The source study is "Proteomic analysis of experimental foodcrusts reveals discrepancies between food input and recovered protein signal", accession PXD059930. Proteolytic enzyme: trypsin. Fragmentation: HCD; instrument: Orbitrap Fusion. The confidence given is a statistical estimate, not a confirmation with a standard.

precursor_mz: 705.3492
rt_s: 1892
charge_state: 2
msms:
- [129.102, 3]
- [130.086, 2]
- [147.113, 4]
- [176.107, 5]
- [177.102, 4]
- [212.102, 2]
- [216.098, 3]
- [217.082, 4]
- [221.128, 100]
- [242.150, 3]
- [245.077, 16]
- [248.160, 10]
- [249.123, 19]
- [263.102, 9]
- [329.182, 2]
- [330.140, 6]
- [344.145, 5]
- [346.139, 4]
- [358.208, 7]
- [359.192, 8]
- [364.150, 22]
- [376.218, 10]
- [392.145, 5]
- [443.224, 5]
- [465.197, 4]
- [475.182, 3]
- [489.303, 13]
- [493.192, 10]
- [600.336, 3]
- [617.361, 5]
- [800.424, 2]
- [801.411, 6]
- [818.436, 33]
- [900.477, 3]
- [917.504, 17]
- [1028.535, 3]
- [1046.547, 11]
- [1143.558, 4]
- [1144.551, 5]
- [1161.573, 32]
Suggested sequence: TFDEVNSQLQTK - secure
Calculated monoisotopic mass: 1408.6834 Da
Mass error: +0.3 ppm
Explained peaks: y1-18 at 129.102 | y1-17 at 130.086 | y1 at 147.113 | internal-SQ at 216.098 | internal-DE-28 at 217.082 | a2 at 221.128 | internal-QL at 242.150 | internal-DE at 245.077 | y2 at 248.160 | b2 at 249.123 | internal-FD at 263.102 | internal-SQL at 329.182 | internal-NSQ at 330.140 | internal-DEV at 344.145 | b3-18 at 346.139 | y3-18 at 358.208 | y3-17 at 359.192 | b3 at 364.150 | y3 at 376.218 | internal-FDE at 392.145 | internal-NSQL at 443.224 | a4 at 465.197 | b4-18 at 475.182 | y4 at 489.303 | b4 at 493.192 | y5-17 at 600.336 | y5 at 617.361 | y7-18 at 800.424 | y7-17 at 801.411 | y7 at 818.436 | y8-17 at 900.477 | y8 at 917.504 | y9-18 at 1028.535 | y9 at 1046.547 | y10-18 at 1143.558 | y10-17 at 1144.551 | y10 at 1161.573